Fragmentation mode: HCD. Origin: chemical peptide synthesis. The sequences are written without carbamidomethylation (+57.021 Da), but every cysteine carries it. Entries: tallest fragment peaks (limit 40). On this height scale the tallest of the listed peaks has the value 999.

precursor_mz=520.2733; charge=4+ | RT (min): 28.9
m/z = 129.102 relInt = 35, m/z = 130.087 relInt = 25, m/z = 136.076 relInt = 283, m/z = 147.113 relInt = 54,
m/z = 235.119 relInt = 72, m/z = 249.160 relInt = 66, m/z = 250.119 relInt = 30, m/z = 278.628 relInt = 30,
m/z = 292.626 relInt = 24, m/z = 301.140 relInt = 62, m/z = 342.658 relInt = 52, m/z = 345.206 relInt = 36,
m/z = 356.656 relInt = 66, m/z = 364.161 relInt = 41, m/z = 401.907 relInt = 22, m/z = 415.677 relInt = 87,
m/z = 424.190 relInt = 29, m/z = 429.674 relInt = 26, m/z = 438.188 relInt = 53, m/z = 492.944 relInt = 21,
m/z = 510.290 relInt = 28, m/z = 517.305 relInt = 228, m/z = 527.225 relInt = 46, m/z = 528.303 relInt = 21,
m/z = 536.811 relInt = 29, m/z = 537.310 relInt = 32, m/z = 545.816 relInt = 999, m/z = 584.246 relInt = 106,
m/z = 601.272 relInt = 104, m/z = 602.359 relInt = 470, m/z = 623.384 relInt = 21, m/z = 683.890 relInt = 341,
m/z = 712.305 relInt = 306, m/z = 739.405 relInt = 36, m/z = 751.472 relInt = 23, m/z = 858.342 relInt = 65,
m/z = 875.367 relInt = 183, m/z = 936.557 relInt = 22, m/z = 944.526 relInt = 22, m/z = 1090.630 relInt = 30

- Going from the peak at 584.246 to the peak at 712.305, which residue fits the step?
  Between the peaks lies a gap of 128.059, matching glutamine (Q), for which the residue mass is 128.059.

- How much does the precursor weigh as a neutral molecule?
  2077.064 Da, obtained as 4 × (m/z − 1.00728).

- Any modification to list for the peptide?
  No modification to report.

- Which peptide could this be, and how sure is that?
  {"PHEYGQYIGPGQKIYTVK": "almost certain, 99%"}

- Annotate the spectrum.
  545.816 is y10^2+, 602.359 is y11^2+, 683.890 is y12^2+, 712.305 is b6, 136.076 is imm. Y, 517.305 is y9^2+, 875.367 is b7, 584.246 is b5, 235.119 is b2, 356.656 is b6^2+, 858.342 is b7-NH3, 147.113 is y1, 438.188 is b7^2+, 527.225 is b4, 364.161 is b3, 345.206 is y9^3+, 739.405 is y13-NH3^2+, 129.102 is y1-H2O, 537.310 is y10-H2O^2+ 13C, 1090.630 is y10, 536.811 is y10-H2O^2+, 510.290 is y4, 429.674 is b7-NH3^2+, 130.087 is y1-NH3, 292.626 is b5^2+, 751.472 is y6, 401.907 is y11^3+, 936.557 is y8

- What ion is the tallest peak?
  The peak at m/z 545.816 belongs to y10^2+, i.e. the last 10 residues (GPGQKIYTVK), charge 2+.

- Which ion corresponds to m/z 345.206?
  m/z 345.206 is y9^3+: the last 9 residues (PGQKIYTVK), charge 3+.